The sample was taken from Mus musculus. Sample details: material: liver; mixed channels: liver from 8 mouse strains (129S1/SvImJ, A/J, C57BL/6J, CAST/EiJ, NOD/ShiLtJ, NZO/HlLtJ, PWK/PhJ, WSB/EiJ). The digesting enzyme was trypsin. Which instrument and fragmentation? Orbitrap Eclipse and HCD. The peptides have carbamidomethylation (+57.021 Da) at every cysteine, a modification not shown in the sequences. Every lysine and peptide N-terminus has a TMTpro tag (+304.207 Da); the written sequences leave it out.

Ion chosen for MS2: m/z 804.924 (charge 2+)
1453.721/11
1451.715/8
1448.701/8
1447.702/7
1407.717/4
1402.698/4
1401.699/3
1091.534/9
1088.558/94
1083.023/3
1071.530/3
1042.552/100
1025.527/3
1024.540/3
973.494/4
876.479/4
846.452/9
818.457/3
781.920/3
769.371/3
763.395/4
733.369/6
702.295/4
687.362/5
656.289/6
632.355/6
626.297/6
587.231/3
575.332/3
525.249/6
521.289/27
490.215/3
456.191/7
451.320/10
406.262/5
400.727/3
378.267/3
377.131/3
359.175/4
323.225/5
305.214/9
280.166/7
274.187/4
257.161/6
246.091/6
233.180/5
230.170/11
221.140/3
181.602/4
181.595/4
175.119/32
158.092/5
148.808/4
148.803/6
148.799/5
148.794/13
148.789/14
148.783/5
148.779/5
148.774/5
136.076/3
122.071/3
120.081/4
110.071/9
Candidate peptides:
1) TDPS[Formyl]IMGGMIVR	0.90
PTMs: formylation on S4
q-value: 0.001
Organism: Mus musculus
Precursor neutral mass: 1607.833 Da
Peaks accounted for:
  158.092 y(1)-NH3
  175.119 y(1)
  246.091 int. MGG
  257.161 y(2)-NH3
  274.187 y(2)
  305.214 cleaved tag
  359.175 int. IMGG
  377.131 int. MGGM
  378.267 a(1)
  406.262 b(1)
  521.289 b(2)
  575.332 y(5)
  632.355 y(6)
  733.369 b(4)
  763.395 y(7)
  818.457 a(5)
  846.452 b(5)
  876.479 y(8)
  973.494 y(9)-H2O
  1071.530 y(10)-NH3
  1088.558 y(10)
  1091.534 b(8)